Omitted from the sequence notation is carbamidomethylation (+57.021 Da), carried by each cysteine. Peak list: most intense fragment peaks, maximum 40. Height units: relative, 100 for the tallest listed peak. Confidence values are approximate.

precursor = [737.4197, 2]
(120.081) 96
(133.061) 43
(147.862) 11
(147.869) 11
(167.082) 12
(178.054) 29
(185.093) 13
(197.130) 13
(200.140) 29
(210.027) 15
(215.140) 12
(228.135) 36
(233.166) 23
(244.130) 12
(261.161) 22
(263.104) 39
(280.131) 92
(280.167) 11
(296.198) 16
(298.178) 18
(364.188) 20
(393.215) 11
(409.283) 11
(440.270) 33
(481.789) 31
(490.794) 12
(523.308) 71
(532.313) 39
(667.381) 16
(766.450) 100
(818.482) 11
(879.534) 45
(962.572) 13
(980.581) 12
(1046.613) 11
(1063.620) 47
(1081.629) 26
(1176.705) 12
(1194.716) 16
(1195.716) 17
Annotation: 120.081 immonium F, 133.061 y1, 197.130 internal-PV, 200.140 a2, 215.140 internal-IT, 228.135 b2, 233.166 internal-LF-CO, 244.130 internal-DK, 261.161 internal-LF, 263.104 y2-NH3, 280.131 y2, 296.198 internal-PVV, 393.215 y3, 409.283 internal-PVVI, 440.270 b8²⁺, 481.789 b9-H2O²⁺, 490.794 b9²⁺, 532.313 b10-H2O²⁺, 667.381 b6, 766.450 b7, 879.534 b8, 962.572 b9-H2O, 980.581 b9, 1063.620 b10-H2O, 1081.629 b10, 1176.705 b11-H2O, 1194.716 b11, 1195.716 b11 13C
Top hit: NLDKPVVITTLFN (confidence 99%)
Mods: none | Chemical formula: C68H112N16O20 | Matched intensity: 79% | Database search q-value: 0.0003 | Precursor neutral mass: 1472.825 Da | Specificity: one end was not made by the enzyme | Residues the ladder does not order: N1-L2, D3-V6

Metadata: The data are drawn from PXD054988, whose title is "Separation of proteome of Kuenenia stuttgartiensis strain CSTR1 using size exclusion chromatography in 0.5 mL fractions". In terms of species, the sample is from Candidatus Kuenenia stuttgartensis. Sample details: run type: fraction series; strain: CSTR1; material: cell extract; extract: size exclusion fraction F4 (0.5 mL); fraction: F4. The protease here was trypsin. Spectra were acquired by HCD fragmentation; the instrument was Orbitrap Fusion.